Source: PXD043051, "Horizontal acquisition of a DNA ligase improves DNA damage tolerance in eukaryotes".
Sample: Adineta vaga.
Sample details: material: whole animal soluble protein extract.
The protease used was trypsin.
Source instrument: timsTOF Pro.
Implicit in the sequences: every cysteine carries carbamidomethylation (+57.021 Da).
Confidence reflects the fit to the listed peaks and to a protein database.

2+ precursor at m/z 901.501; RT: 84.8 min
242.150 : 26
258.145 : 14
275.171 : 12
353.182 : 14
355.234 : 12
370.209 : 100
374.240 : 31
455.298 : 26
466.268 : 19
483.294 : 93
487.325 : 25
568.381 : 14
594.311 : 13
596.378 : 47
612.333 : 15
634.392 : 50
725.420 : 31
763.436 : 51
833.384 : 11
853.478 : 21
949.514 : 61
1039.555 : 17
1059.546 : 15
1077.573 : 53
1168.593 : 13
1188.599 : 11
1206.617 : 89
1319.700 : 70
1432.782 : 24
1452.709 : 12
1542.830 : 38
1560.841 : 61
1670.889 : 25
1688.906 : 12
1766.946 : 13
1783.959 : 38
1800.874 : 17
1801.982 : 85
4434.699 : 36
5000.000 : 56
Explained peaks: {"275.17": "y2", "374.24": "y3", "487.33": "y4", "634.39": "y5", "763.44": "y6", "949.51": "y7", "1077.57": "y8", "1206.62": "y9", "1319.70": "y10", "1432.78": "y11", "1560.84": "y12", "1688.91": "y13", "242.15": "b2", "370.21": "b3", "483.29": "b4", "596.38": "b5", "725.42": "b6", "853.48": "b7", "1039.56": "b8", "1168.59": "b9", "258.15": "y2-NH3", "1188.60": "y9-H2O", "1542.83": "y12-H2O", "1670.89": "y13-H2O", "353.18": "b3-NH3", "466.27": "b4-NH3", "455.30": "a4", "568.38": "a5", "1801.98": "precursor", "355.23": "int QII"}
Sequences that fit:
1) LQQIIEQWEFLVQK	99%
PTMs: none
Theoretical neutral mass: 1800.9774 Da
Bond coverage: 12 of 13
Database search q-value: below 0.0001
Precursor neutral mass: 1800.987 Da